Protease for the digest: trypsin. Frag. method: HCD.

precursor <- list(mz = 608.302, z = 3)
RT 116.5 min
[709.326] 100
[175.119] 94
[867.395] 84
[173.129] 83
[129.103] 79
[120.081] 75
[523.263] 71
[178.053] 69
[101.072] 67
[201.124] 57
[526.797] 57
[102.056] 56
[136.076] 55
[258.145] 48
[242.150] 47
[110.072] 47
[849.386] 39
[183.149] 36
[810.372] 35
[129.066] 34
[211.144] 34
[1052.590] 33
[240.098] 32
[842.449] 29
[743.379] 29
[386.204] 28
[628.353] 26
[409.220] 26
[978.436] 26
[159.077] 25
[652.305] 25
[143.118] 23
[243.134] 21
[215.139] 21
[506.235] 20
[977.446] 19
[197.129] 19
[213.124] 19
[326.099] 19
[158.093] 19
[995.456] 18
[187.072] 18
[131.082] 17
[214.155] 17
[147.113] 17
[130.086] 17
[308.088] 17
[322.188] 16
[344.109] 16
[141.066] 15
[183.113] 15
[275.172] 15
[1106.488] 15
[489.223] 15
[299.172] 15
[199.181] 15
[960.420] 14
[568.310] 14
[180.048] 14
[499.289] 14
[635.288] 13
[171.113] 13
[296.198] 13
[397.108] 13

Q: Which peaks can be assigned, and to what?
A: Imm-Q at 101.072, Imm-E at 102.056, Imm-F at 120.081, y1-NH3 at 158.093, y1 at 175.119, b3 at 258.145, int(GLQ) at 299.172, y2 at 322.188, b4 at 386.204, y3 at 409.220, y9-H2O 2+ at 489.223, b5 at 499.289, y4-NH3 at 506.235, y4 at 523.263, b6-H2O at 568.310, y5 at 652.305, y6 at 709.326, y7 at 810.372, y8-H2O at 849.386, y8 at 867.395, y9-H2O at 977.446, y9-NH3 at 978.436, y9 at 995.456, y10-H2O at 1106.488

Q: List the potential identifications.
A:
- SGLQLSLEQGTGENSFR | secure

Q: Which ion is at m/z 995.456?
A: That peak, m/z 995.456, is y9: the last 9 residues (QGTGENSFR), charge 1+.

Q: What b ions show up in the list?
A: b3, b4 and b5.

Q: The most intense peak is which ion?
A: The peak at m/z 709.326 is the ion y6, which here means the last 6 residues (GENSFR), charge 1+.

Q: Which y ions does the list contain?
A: y1, y2, y3, y4, y5, y6, y7, y8 and y9.